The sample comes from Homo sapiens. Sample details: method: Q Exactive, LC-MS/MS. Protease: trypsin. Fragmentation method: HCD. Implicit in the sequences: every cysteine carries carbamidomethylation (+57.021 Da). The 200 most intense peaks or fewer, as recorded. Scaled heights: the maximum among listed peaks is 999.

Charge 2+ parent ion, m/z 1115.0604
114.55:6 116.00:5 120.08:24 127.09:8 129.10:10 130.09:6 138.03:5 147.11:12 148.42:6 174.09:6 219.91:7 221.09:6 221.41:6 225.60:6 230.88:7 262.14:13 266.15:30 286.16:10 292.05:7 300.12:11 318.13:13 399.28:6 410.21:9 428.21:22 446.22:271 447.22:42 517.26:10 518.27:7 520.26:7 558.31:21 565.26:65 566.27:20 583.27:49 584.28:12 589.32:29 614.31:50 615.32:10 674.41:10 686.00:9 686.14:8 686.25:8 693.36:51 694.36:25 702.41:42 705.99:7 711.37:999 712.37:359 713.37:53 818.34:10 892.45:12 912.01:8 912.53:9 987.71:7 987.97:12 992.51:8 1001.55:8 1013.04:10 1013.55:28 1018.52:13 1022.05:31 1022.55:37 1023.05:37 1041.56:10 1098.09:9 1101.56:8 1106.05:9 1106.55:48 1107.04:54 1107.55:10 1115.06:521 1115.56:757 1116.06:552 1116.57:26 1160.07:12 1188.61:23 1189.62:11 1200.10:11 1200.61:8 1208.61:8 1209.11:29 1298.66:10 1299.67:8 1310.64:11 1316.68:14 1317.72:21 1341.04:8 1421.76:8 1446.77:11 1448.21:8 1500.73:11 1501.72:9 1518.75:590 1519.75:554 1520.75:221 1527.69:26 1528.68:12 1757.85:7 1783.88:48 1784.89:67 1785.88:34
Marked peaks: 147.11 [y1 +K], 262.14 [y2 +D], 446.22 [y4 +PS], 517.26 [y5 +A], 614.31 [y6 +P], 711.37 [y7 +P], 1527.69 [y14], 286.16 [b2 +VW], 589.32 [b4 +FR], 702.41 [b5 +I], 1041.56 [b8 +PNQ], 1316.68 [b10 +FQ], 1518.75 [b12 +SD], 1783.88 [b15 +PPA], 892.45 [b15 2+], 129.10 [y1-H2O], 130.09 [y1-NH3], 428.21 [y4-H2O], 693.36 [y7-H2O], 1500.73 [b12-H2O], 1501.72 [b12-NH3], 674.41 [a5], 1106.05 [p-H2O 2+], 1106.55 [p-NH3 2+], 1115.06 [p 2+], 266.15 [internal PPA], 300.12 [internal SDP], 565.26 [internal PPAPSD], 120.08 [Imm-F], 566.27 [internal PPAPSD isotope], 615.32 [y6 isotope], 712.37 [y7 isotope], 713.37 [y7 2nd isotope], 1107.04 [p-NH3 2+ isotope], 1107.55 [p-NH3 2+ 2nd isotope], 1115.56 [p 2+ isotope], 1116.06 [p 2+ 2nd isotope], 1116.57 [p 2+ 3rd isotope], 1519.75 [b12 isotope], 1520.75 [b12 2nd isotope], 1784.89 [b15 isotope], 1785.88 [b15 2nd isotope]
Putative peptide: VWFRIPNQFQSDPPAPSDK (confidence 99%)
PTMs: none | Formula: C103H149N27O29 | Calculated monoisotopic mass: 2228.1015 Da | Error: +2.2 ppm | Share of listed intensity explained: 88% | Cleavages seen: 11 of 18 | Protein match: Heme-binding protein 1 (HEBP1, Q9NRV9) | Organism: Homo sapiens | Precursor neutral mass: 2228.106 Da